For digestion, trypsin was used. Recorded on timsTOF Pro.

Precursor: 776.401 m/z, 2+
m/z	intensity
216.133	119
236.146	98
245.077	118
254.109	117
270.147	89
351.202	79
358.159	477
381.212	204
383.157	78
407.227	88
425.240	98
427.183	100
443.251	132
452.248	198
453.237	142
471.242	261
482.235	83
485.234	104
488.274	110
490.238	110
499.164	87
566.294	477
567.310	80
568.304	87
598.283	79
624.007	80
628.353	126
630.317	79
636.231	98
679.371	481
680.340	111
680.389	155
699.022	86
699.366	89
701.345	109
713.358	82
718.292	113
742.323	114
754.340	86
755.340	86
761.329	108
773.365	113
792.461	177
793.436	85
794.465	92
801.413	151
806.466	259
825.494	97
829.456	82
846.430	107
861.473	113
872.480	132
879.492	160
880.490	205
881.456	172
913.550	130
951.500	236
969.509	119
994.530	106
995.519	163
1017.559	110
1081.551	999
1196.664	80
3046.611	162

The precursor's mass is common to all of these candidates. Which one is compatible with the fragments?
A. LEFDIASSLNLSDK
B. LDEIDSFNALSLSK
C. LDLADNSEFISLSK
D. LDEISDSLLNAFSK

It's D: LDEISDSLLNAFSK.

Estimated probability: 99%
Labelled peaks:
381.212	y3
452.248	y4
566.294	y5
679.371	y6
792.461	y7
879.492	y8
994.530	y9
1081.551	y10
358.159	b3
471.242	b4
216.133	y2-H2O
861.473	y8-H2O
453.237	b4-H2O
742.323	b7-H2O
443.251	a4
245.077	int(DE)